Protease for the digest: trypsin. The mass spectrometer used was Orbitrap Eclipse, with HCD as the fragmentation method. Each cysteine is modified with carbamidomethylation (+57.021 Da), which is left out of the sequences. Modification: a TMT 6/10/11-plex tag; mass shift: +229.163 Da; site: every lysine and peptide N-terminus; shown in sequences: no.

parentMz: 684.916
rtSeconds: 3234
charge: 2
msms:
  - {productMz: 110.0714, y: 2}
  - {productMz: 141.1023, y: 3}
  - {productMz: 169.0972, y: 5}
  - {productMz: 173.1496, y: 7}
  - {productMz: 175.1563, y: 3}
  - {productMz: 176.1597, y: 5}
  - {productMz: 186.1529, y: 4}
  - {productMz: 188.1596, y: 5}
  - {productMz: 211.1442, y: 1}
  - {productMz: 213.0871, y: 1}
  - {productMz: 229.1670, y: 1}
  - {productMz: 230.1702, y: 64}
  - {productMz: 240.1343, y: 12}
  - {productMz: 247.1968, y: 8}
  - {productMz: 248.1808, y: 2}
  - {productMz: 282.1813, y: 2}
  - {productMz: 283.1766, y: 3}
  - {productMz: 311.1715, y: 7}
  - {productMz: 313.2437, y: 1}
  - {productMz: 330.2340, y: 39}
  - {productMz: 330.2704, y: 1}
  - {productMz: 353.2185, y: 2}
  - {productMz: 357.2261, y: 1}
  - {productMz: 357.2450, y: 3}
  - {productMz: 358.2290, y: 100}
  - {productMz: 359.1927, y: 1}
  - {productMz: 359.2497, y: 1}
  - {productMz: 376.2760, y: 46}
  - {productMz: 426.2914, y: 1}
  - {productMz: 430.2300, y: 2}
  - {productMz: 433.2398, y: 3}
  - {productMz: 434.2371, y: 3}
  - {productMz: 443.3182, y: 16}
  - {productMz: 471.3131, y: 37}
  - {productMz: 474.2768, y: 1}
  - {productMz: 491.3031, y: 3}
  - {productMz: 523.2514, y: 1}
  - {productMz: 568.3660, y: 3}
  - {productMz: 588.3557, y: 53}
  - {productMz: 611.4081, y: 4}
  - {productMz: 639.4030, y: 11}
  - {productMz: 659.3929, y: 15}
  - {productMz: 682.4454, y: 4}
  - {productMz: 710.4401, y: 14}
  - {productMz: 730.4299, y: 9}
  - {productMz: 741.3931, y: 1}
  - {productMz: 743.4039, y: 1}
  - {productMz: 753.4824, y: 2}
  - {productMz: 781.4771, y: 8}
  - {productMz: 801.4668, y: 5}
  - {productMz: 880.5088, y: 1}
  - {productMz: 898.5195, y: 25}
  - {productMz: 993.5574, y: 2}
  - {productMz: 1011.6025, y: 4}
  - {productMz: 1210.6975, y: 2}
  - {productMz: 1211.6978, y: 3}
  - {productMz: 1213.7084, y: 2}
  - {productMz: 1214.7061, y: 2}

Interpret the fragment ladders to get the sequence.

A neutral mass of 1367.817 Da follows from the precursor at m/z 684.916 with charge 2+.

y-ion ladder, read starting at the C-terminus, from H2O plus a proton (19.018):
y1 376.2760: +357.2582 = K(+229.16)
y2 491.3031: +115.0271 = D
y3 588.3557: +97.0526 = P
y4 659.3929: +71.0372 = A
y5 730.4299: +71.0370 = A
y6 801.4668: +71.0369 = A
y7 898.5195: +97.0527 = P
y8 1011.6025: +113.0830 = L/I
MH+ exceeds the last y ion by 357.22, corresponding to Q with the terminal +229.16

b ladder, read from the N-terminal end, beginning with a proton (1.007):
b1 358.2290: +357.2217 = Q with the terminal +229.16
b2 471.3131: +113.0841 = L/I
b3 568.3660: +97.0529 = P
b4 639.4030: +71.0370 = A
b5 710.4401: +71.0371 = A
b6 781.4771: +71.0370 = A
b8 993.5574: +212.0803 = maybe D + P; order not shown
(MH+ - H2O) less the final b ion: 357.26 = K(+229.16)

So the match is QLPAAAPDK, and its mass works out to 1367.818 Da. The ladders do not distinguish L from I.

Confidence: 99%
Fragment ions: 141.1023 [PA-CO internal], 169.0972 [PA internal], 211.1442 [LP internal], 213.0871 [PD internal], 230.1702 [whole tag], 240.1343 [PAA internal], 282.1813 [LPA internal], 311.1715 [PAAA internal], 330.2340 [a1], 353.2185 [LPAA internal], 358.2290 [b1], 359.2497 [y1-NH3], 376.2760 [y1], 443.3182 [a2], 471.3131 [b2], 474.2768 [y2-NH3], 491.3031 [y2], 523.2514 [PAAAPD internal], 568.3660 [b3], 588.3557 [y3], 611.4081 [a4], 639.4030 [b4], 659.3929 [y4], 682.4454 [a5], 710.4401 [b5], 730.4299 [y5], 753.4824 [a6], 781.4771 [b6], 801.4668 [y6], 880.5088 [y7-H2O], 898.5195 [y7], 993.5574 [b8], 1011.6025 [y8]